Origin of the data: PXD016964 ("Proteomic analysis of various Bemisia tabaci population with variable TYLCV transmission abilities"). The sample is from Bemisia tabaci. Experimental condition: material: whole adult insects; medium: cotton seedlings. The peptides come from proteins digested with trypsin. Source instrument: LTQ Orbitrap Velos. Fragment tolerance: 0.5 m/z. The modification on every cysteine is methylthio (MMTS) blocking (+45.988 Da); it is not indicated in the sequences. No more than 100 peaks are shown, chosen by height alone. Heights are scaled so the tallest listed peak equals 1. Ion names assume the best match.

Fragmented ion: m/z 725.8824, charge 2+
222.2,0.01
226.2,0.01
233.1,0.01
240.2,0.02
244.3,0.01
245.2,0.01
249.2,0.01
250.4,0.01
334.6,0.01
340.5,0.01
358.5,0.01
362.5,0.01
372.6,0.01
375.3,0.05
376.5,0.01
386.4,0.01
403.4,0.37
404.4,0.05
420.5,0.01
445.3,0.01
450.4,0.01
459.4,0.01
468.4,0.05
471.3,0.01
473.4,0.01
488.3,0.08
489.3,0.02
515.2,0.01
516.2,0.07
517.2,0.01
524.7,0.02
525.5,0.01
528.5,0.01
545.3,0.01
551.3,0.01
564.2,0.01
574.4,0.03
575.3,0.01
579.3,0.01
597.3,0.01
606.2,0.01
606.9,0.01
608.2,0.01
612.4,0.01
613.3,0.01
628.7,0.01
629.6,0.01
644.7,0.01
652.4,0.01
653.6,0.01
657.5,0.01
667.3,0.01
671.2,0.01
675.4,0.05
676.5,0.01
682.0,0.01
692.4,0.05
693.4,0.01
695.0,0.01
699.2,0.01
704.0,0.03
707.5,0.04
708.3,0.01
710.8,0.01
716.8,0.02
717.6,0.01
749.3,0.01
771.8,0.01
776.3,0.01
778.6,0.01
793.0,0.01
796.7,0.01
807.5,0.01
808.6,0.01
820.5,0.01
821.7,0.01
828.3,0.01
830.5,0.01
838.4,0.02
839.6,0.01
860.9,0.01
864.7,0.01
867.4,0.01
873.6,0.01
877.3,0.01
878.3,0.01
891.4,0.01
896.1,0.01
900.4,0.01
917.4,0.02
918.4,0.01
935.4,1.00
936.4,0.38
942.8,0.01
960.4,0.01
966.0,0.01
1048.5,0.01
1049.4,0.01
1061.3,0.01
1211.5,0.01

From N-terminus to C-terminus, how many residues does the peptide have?
The peptide is 12 residues long.

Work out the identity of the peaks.
574.4 y5, 675.4 y6, 838.4 y7, 935.4 y8, 468.4 y8++, 403.4 b3, 516.2 b4, 917.4 y8-H2O, 375.3 a3, 488.3 a4, 716.8 precursor-H2O++, 404.4 b3 13C, 517.2 b4 13C, 575.3 y5 13C, 676.5 y6 13C, 839.6 y7 13C, 918.4 y8-H2O 13C, 936.4 y8 13C

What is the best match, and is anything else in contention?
{"[-17.0265]-QQYIPYTTTKPK": "almost certain"}

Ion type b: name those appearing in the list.
b3 and b4.

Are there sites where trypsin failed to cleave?
It has none.

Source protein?
NADH dehydrogenase [ubiquinone] 1 alpha subcomplex subunit 12 (BEMITA_LOCUS13221, A0A9P0AN83), residues 119 to 130.